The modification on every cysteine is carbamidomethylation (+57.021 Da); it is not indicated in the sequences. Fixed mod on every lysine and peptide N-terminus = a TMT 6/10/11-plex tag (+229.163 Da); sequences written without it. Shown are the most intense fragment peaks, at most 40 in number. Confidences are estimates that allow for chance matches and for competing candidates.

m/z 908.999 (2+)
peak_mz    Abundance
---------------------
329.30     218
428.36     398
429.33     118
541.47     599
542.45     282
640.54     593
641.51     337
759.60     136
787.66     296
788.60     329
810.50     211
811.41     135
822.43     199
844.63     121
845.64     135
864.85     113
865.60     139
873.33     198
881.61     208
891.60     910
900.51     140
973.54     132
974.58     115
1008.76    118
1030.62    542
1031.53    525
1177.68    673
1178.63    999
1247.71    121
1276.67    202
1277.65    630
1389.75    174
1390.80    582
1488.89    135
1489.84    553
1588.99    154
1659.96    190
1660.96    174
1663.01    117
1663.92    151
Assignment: VVLVFGYNCCK
Match confidence: 0.99
Calculated monoisotopic mass: 1815.9781 Da
Matched intensity: 41%
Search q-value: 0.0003
From protein: F-box only protein 22 (FBXO22, Q8NEZ5)
Taxon: Homo sapiens
Precursor neutral mass: 1815.983 Da
Identified fragments: b1 at 329.30; b2 at 428.36; b2 13C at 429.33; b3 at 541.47; b3 13C at 542.45; b4 at 640.54; a5 at 759.60; b5 at 787.66; y4 at 810.50; y4 13C at 811.41; b6 at 844.63; y5 at 973.54; y6 at 1030.62; y7 at 1177.68; y8 at 1276.67; y9 at 1389.75; y10 at 1488.89

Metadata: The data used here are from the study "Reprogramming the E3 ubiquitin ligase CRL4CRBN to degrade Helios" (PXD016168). The sample was obtained from Homo sapiens. The sample: run type: fraction series; strain: Jurkat; material: cells; health: T-cell acute lymphoblastic leukemia cell line; time: 4 hours; tmt channels: vehicle (DMSO) x3, ALV1 1 µM, ALV2 1 µM; fraction: 18. Proteins were subjected to digestion with trypsin. Mass spectrometer: Orbitrap Fusion Lumos. Fragmentation method: CID. Fragment masses are of low resolution, good to about 0.5 m/z.